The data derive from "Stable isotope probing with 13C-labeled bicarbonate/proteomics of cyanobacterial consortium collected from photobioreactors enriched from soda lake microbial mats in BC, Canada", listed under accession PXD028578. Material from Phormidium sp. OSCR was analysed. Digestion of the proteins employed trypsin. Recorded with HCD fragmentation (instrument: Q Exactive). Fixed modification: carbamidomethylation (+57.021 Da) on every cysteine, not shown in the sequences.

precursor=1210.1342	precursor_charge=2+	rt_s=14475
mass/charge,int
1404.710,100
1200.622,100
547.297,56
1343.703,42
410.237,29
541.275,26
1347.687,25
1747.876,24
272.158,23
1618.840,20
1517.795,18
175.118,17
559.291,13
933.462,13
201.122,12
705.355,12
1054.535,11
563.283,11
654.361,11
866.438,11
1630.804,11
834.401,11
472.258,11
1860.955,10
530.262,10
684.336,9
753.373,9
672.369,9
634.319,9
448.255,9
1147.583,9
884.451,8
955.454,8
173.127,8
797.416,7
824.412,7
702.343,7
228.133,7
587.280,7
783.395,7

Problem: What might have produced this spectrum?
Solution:
  SIAVGMIETLGFPAVVEAADAMVK: 0.99

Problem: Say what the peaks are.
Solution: 1404.710 is y14, 1200.622 is y12, 410.237 is b5-H2O, 541.275 is b6-H2O, 1347.687 is y13, 1747.876 is y17, 272.158 is b3, 1618.840 is y16, 1517.795 is y15, 559.291 is b6, 933.462 is y9, 201.122 is b2, 705.355 is y7, 563.283 is y5, 654.361 is b7-H2O, 834.401 is y8, 1860.955 is y18, 672.369 is b7, 634.319 is y6, 448.255 is y4, 884.451 is b9-H2O, 173.127 is a2, 228.133 is internal AVG, 783.395 is b8-H2O

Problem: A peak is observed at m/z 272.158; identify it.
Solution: The ion at m/z 272.158 is b3, corresponding to the first 3 residues (SIA), charge 1+.

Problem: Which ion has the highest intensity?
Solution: m/z 1404.710, ion y14, the last 14 residues (GFPAVVEAADAMVK), charge 1+.